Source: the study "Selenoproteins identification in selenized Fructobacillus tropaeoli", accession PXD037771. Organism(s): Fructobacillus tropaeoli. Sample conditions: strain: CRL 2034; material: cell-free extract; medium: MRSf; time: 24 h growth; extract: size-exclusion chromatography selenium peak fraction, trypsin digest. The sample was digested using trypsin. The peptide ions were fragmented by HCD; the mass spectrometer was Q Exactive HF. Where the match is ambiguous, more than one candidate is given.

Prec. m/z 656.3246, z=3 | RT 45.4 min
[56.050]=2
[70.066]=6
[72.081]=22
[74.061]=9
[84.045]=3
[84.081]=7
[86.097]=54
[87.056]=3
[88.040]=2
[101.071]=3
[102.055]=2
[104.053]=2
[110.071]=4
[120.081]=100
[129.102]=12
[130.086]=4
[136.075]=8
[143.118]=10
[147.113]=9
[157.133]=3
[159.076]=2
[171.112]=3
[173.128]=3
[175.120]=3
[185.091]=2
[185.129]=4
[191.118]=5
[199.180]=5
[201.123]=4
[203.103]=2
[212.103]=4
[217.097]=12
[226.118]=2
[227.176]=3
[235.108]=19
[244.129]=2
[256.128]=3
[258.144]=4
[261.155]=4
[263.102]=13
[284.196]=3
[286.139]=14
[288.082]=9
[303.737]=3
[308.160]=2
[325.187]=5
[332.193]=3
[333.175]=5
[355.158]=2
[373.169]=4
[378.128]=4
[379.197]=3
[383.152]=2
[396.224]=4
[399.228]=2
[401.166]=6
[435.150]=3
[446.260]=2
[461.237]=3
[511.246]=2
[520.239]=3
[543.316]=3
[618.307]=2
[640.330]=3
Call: FDDGLLATTVTEKDEANK
Certainty: 0.85
Alternatives: anything else (0.15)
PTMs: none
Formula: C84H135N21O33
Theoretical neutral mass: 1965.9531 Da
Share of listed intensity explained: 79%
Cleavages seen: 8 of 17
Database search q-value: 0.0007
Source protein: Pyruvate kinase (FTRO_0020520, A0A3F3GXP2)
Protein positions: 124-141
Species: Fructobacillus tropaeoli
Measured neutral mass: 1965.952 Da
Termini: one end was not made by the enzyme
What each peak is:
147.11,y1
74.06,y1 2+
261.16,y2
332.19,y3
461.24,y4
618.31,y11 2+
263.10,b2
378.13,b3
435.15,b4
129.10,y1-H2O
130.09,y1-NH3
244.13,y2-NH3
235.11,a2
143.12,GL-CO internal
157.13,LA-CO internal
171.11,GL internal
173.13,TV-CO internal
185.09,TT-H2O internal
185.13,LA internal
199.18,LL-CO internal
201.12,TV internal
203.10,TT internal
227.18,LL internal
258.14,EK internal
284.20,GLL internal
286.14,DGL internal
288.08,DDG internal
355.16,EKD-H2O internal
373.17,EKD internal
401.17,DDGL internal
72.08,imm. V
84.05,imm. E-H2O
84.08,imm. K-NH3
86.10,imm. L/I
87.06,imm. N
88.04,imm. D
102.06,imm. E
120.08,imm. F